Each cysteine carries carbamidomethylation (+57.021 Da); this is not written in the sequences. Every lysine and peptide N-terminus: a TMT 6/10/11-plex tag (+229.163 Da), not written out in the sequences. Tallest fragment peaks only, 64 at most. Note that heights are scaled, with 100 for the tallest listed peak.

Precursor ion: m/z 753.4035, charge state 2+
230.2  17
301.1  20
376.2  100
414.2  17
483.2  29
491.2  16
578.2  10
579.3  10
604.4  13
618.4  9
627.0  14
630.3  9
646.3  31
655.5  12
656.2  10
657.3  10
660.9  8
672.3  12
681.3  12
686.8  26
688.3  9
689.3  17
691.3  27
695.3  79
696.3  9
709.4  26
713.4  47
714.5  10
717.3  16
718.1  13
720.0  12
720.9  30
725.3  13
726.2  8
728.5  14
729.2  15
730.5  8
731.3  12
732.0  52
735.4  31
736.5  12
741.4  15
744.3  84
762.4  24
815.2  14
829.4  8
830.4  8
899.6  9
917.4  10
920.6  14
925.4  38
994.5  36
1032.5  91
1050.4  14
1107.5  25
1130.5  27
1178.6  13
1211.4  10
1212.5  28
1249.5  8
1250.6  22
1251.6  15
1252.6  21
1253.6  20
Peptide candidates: {"ALS(+79.97)YASLDK": "firm, 99%"}
Calculated monoisotopic mass: 1504.7944 Da
Mass error: -1.3 ppm
Bond coverage: 8 of 8
From protein: Rapamycin-insensitive companion of mTOR (RICTOR, Q6R327)
Measured neutral mass: 1504.792 Da
Identified fragments: 301.1: b1; 376.2: y1; 414.2: b2; 483.2: b3-98; 491.2: y2; 604.4: y3; 646.3: b4-98; 691.3: y4; 717.3: b5-98; 762.4: y5; 917.4: b7-98; 925.4: y6; 994.5: y7-98; 1032.5: b8-98; 1107.5: y8-98; 1130.5: b8

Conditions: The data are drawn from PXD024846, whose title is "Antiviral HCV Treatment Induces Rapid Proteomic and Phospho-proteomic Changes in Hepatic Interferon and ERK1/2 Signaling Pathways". The sample analysed here came from Homo sapiens. The study asks how the liver proteome and phosphoproteome change when chronic hepatitis C is treated with direct-acting antivirals. Paired liver biopsies from 8 patients, taken before and immediately after treatment, were TMT-labelled and analysed for global proteins and phosphopeptides. Sample conditions: material: liver biopsy; clinical group: chronic hepatitis C virus infection; treatment: before and after direct-acting antiviral therapy mixed in TMT plex. The measurements were made on Orbitrap Fusion. Fragment masses are of low resolution, good to about 0.5 m/z.